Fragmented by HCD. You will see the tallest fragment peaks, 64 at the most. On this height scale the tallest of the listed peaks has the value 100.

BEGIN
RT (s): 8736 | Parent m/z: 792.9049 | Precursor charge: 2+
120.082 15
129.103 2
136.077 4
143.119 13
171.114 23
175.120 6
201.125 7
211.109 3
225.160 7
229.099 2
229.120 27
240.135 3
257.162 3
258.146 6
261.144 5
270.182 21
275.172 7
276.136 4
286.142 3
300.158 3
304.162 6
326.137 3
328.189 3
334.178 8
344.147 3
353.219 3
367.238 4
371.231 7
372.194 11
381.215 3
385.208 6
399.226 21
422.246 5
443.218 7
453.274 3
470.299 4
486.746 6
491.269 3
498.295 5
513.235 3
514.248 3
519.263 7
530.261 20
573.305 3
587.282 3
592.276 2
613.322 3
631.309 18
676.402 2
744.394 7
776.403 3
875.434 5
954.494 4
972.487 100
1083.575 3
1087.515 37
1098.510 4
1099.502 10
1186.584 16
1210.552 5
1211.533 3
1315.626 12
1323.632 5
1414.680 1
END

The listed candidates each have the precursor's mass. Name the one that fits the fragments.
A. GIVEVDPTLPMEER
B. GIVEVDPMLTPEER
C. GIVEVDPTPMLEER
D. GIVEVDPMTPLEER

B, peptide GIVEVDPMLTPEER. b and y ions matched to peaks: 14 for A, 17 for B, 14 for C and 15 for D.

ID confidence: 0.99
Matched peaks:
- a_2, 143.119
- b_2, 171.114
- y_1, 175.120
- int. VE-CO, 201.125
- int. VE-H2O, 211.109
- int. VE, 229.120
- b_3, 270.182
- y_2, 304.162
- int. EVD-H2O, 326.137
- int. VEV, 328.189
- int. EVD, 344.147
- a_4, 371.231
- b_4-H2O, 381.215
- b_4, 399.226
- int. VEVD, 443.218
- a_5, 470.299
- y_8++, 486.746
- b_5, 498.295
- y_4-NH3, 513.235
- y_4, 530.261
- b_6, 613.322
- y_5, 631.309
- y_6, 744.394
- y_7, 875.434
- b_9, 954.494
- y_8, 972.487
- y_9, 1087.515
- y_10, 1186.584
- y_11, 1315.626